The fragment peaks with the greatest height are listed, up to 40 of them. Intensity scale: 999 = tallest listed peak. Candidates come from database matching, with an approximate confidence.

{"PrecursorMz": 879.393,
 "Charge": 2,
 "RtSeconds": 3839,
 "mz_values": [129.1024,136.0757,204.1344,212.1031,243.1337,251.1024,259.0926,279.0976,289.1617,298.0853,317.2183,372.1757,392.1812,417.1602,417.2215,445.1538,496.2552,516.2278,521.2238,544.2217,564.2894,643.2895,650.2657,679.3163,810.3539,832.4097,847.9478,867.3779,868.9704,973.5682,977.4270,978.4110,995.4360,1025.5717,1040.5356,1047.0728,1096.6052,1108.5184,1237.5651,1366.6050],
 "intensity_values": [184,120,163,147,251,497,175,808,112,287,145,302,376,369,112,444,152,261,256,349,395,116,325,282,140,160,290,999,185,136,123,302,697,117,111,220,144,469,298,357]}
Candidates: {"DYIEEIQGMDFQNR": "99%"}
PTMs: none | Elemental formula: C75H112N20O27S | Backbone bonds with an ion: 11 of 13 | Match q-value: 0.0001 | Protein match: PDZ and LIM domain protein Zasp (PSYICH_LOCUS8488, A0A9P0CZ39) | Position in protein: 1096-1109 | Measured neutral mass: 1756.771 Da | Order taken from the database: D1-Y2, N13-R14
Peak labels:
y7: 867.3779
b2: 279.0976
y8: 995.4360
a2: 251.1024
y9: 1108.5184
y4: 564.2894
b3: 392.1812
y11: 1366.6050
b5: 650.2657
IEE internal: 372.1757
y8-17: 978.4110
y10: 1237.5651
y5: 679.3163
b4: 521.2238
IE internal: 243.1337
EE internal: 259.0926
y6: 810.3539
y8-18: 977.4270
imm. Y: 136.0757
y3: 417.2215
y2: 289.1617

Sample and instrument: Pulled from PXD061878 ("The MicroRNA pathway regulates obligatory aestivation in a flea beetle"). Sample source (organism): Psylliodes chrysocephalus. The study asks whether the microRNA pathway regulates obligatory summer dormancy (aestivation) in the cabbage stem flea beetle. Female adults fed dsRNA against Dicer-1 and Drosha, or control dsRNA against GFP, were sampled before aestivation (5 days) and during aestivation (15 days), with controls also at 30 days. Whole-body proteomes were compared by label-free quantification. Conditions of this sample: material: whole body, adult females (pool of 4). enzyme=trypsin. How were the spectra acquired? On Q Exactive, using HCD.